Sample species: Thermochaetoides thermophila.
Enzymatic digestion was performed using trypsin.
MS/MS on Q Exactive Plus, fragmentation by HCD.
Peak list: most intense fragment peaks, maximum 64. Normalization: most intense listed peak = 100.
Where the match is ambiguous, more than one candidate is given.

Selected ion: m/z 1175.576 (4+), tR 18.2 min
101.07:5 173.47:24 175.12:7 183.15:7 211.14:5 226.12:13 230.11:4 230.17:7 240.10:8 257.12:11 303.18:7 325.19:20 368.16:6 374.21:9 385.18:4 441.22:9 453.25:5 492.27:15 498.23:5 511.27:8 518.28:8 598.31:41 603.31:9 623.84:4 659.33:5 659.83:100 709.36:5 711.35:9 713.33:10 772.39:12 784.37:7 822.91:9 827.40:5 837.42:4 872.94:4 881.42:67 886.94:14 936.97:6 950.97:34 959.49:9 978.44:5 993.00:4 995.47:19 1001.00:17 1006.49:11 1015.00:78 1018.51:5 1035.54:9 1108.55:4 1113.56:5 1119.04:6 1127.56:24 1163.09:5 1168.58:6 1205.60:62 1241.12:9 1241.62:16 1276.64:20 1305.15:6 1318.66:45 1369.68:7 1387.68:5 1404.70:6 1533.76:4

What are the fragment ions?
175.12 is y(1) +R, 303.18 is y(2) +Q, 374.21 is y(3) +A, 511.27 is y(4) +H, 598.31 is y(5) +S, 713.33 is y(6) +D, 784.37 is y(7) +A, 881.42 is y(8) +P, 441.22 is y(8)++, 995.47 is y(9) +N, 498.23 is y(9)++, 1108.55 is y(10) +L, 1205.60 is y(11) +P, 603.31 is y(11)++, 1276.64 is y(12) +A, 1404.70 is y(13) +Q, 492.27 is b(2) +(+229.16)-FD, 1035.54 is b(7), 518.28 is b(7)++, 1318.66 is b(10) +PAD, 659.83 is b(10)++, 772.39 is b(12)++ +PQ, 822.91 is b(13)++ +T, 886.94 is b(14)++ +Q, 950.97 is b(15)++ +Q, 1015.00 is b(16)++ +Q, 1127.56 is b(18)++ +PQ, 1241.12 is b(20)++ +VQ, 1305.15 is b(21)++ +Q, 978.44 is y(9)-NH3, 1387.68 is y(13)-NH3, 1018.51 is b(7)-NH3, 1006.49 is b(16)-NH3++, 1119.04 is b(18)-NH3++, 1168.58 is b(19)-NH3++, 183.15 is int. PL-CO, 211.14 is int. PL, 226.12 is int. PQ, 230.11 is int. QT, 257.12 is int. QQ, 325.19 is int. PQV, 385.18 is int. QQQ, 453.25 is int. QPQV, 709.36 is int. PQVQQQ, 711.35 is int. PQTQQQ, 101.07 is Q immonium, 230.17 is cleaved tag, 1241.62 is b(20)++ M+1

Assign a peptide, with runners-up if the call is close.
1) (+229.16)-FDTSAQRPADPQTQQQPQVQQQQSNTQQAPLNPADSHAQR (99%)